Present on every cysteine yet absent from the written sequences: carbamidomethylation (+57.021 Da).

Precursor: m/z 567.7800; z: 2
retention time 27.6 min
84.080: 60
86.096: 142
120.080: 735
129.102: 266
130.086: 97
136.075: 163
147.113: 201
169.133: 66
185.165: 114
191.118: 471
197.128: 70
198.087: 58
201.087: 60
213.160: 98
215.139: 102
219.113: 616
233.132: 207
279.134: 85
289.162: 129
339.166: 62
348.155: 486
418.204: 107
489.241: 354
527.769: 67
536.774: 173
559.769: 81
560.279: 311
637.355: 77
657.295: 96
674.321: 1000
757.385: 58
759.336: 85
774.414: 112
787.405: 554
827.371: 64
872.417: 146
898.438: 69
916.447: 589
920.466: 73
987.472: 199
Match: FAEINAAENR 0.99
PTMs: none
Formula: C48H75N15O17
Precursor mass error: -1.0 ppm
Share of listed intensity explained: 67%
Bonds covered: 7 of 9
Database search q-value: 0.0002
Measured neutral mass: 1133.545 Da
Specificity: one end was not made by the enzyme
Order taken from the database: F1-A2, N9-R10
Interpreted peaks:
  86.096 L/I immonium
  120.080 F immonium
  191.118 a2
  201.087 int AE
  219.113 b2
  289.162 y2
  348.155 b3
  418.204 y3
  489.241 y4
  560.279 y5
  657.295 y6-17
  674.321 y6
  787.405 y7
  898.438 y8-18
  916.447 y8

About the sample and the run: Sample species: Prevotella intermedia ATCC 25611 = DSM 20706. Experimental condition: strain: ATCC 25611. Digestion: trypsin. Tandem mass spectra were obtained on Orbitrap Fusion Lumos.